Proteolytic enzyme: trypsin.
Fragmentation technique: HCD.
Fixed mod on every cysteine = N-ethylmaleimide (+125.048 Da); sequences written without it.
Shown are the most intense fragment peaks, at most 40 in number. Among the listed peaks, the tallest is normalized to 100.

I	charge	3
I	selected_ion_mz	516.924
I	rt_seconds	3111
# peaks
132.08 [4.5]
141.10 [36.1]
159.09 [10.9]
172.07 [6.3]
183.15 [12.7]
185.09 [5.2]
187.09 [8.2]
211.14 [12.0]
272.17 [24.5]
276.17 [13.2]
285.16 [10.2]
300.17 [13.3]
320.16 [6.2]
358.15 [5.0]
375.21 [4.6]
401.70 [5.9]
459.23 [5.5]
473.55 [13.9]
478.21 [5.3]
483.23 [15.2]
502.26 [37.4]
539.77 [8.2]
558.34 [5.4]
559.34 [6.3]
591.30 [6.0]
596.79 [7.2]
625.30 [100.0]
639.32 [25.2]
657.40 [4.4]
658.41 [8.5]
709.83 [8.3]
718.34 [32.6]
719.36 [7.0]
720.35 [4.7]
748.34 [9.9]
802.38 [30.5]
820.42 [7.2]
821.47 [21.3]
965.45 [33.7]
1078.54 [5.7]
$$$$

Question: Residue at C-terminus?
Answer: Arginine, symbol R.

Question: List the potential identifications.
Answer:
- LWGNIYYHPETR (0.99)

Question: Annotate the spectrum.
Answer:
- 625.30: y10²⁺
- 502.26: y4
- 965.45: y7
- 718.34: y11²⁺
- 802.38: y6
- 639.32: y5
- 272.17: a2
- 483.23: y7²⁺
- 300.17: b2
- 276.17: y2
- 159.09: imm W
- 285.16: internal GNI
- 709.83: y11-NH3²⁺
- 539.77: y8²⁺
- 596.79: y9²⁺
- 172.07: internal GN
- 320.16: y5²⁺
- 401.70: y6²⁺
- 1078.54: y8
- 358.15: internal WGN

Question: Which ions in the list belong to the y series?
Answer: y2, y4, y5, y6, y7, y8, y9, y10 and y11.

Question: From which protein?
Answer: RHTO0S09e07800g1_1 (RHTO0S_09e07800g, A0A061B441, Rhodotorula toruloides), residues 353 to 364 (not unique: other genes encoding it, 2).

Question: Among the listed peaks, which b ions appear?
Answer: b2.

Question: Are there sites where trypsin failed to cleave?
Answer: The peptide contains none.